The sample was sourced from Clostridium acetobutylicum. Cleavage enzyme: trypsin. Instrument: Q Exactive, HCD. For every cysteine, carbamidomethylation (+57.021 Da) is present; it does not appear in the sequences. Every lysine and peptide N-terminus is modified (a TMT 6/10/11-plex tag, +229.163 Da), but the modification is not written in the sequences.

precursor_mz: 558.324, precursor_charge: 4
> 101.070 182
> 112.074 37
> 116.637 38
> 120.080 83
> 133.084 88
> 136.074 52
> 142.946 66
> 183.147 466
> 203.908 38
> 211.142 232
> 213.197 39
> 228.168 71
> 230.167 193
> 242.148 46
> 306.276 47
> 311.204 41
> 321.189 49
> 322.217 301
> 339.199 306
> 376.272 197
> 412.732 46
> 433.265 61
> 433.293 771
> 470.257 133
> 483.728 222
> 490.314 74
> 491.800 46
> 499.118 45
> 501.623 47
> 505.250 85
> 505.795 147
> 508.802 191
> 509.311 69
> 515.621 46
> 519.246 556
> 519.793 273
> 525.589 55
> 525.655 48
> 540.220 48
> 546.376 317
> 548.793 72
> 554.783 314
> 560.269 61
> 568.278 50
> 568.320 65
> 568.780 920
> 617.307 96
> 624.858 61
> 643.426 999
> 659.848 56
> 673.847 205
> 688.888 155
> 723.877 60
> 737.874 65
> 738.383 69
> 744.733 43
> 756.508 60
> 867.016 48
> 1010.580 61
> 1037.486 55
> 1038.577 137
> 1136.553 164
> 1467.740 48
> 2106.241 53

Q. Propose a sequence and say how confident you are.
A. DRLS(ph)ANAVPIQIPIGK - 99%

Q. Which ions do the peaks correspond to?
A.
376.272 y_1+
433.293 y_2+
546.376 y_3+
643.426 y_4+
322.217 y_4++
756.508 y_5+
483.728 b_6++
1037.486 b_7+
519.246 b_7++
1136.553 b_8+
568.780 b_8++
617.307 b_9++
673.847 b_10++
737.874 b_11++
470.257 b_7-H3PO4++
1038.577 b_8-H3PO4+
519.793 b_8-H3PO4++
560.269 b_8-NH3++
568.320 b_9-H3PO4++
624.858 b_10-H3PO4++
688.888 b_11-H3PO4++
183.147 internal-PI-CO
211.142 internal-PI
242.148 internal-IQ
339.199 internal-PIQ
101.070 Q immonium
230.167 cleaved tag
738.383 b_11++ M+1

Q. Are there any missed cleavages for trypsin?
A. Yes: after R2 (1 in all).